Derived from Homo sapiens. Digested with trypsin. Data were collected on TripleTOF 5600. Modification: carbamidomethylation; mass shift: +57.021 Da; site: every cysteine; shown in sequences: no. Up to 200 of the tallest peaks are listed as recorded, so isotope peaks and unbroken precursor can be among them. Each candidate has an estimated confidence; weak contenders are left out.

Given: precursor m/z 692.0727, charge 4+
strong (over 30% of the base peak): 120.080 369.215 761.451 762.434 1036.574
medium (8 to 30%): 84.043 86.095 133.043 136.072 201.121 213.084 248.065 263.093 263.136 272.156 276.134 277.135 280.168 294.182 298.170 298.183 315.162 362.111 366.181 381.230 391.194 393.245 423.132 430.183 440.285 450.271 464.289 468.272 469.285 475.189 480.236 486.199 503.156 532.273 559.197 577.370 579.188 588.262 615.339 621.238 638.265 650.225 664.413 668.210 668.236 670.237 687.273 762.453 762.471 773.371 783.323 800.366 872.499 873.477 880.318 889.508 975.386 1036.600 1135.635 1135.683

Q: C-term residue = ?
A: K (lysine).

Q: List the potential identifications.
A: FDCSSAPDICSNLYVFQPSLAVFK, probability 99%

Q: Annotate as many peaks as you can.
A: 294.182 = y2, 393.245 = y3, 464.289 = y4, 577.370 = y5, 664.413 = y6, 761.451 = y7, 381.230 = y7²⁺, 889.508 = y8, 1036.574 = y9, 1135.635 = y10, 423.132 = b3, 668.236 = b6, 880.318 = b8, 872.499 = y8-NH3, 579.188 = b5-H2O, 650.225 = b6-H2O, 975.386 = b9-H2O, 201.121 = int(SL), 213.084 = int(PD), 263.136 = int(YV), 276.134 = int(FQ), 362.111 = int(CSN), 369.215 = int(PSLA), 391.194 = int(NLY), 486.199 = int(PDIC), 687.273 = int(PDICSN), 84.043 = immonium Q-NH3, 86.095 = immonium L/I, 120.080 = immonium F, 133.043 = immonium C(cam), 762.453 = y7 iso1

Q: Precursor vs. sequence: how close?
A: The theoretical m/z is 692.0792, which gives an error of -9.4 ppm.